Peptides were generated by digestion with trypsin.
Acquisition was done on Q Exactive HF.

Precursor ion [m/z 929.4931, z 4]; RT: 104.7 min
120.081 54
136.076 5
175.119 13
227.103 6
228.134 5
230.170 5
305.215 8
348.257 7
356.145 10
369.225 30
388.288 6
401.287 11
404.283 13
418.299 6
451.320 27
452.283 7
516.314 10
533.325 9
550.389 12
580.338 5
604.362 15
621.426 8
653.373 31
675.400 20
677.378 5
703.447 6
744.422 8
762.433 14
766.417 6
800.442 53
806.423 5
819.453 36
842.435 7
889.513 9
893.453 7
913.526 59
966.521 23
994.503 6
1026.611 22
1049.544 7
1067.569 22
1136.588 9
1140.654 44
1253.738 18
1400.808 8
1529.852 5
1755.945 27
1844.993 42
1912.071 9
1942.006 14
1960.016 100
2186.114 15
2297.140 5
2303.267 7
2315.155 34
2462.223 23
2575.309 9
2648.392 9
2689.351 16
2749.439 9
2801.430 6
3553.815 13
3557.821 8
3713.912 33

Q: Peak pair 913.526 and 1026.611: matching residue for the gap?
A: For a gap of 113.085, the match is leucine or isoleucine (L/I), with residue mass 113.084.

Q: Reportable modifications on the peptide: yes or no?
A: Yes - a TMTpro tag on the N-terminus and a TMTpro tag on K12.

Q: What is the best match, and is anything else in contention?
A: (tmtpro)-VEAASGFTSEEK(tmtpro)DPEEFLNILFHDILR
Certainty: almost certain, 99%

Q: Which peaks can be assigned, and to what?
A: y1 175.119, y3 401.287, y4 516.314, y5 653.373, y6 800.442, y7 913.526, y8 1026.611, y9 1140.654, y10 1253.738, y11 1400.808, y12 1529.852, y14 1755.945, y16 2303.267, y19 2648.392, y20 2749.439, b1 404.283, b2 533.325, b3 604.362, b4 675.400, b5 762.433, b6 819.453, b7 966.521, b8 1067.569, b12 1844.993, b13 1960.016, b15 2186.114, b16 2315.155, b17 2462.223, b18 2575.309, b19 2689.351, b5-H2O 744.422, b9-H2O 1136.588, b13-H2O 1942.006, b16-H2O 2297.140, int PE 227.103, int LN 228.134, int PEE 356.145, int EK(tmtpro)D 677.378, int EEK(tmtpro)D 806.423, immonium F 120.081, cleaved tag 305.215

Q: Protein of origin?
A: Ubiquitin carboxyl-terminal hydrolase CYLD (Cyld, Q66H62), residues 666 to 692.

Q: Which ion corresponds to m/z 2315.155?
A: m/z 2315.155 is due to b16, that is, the first 16 residues (VEAASGFTSEEKDPEE), charge 1+.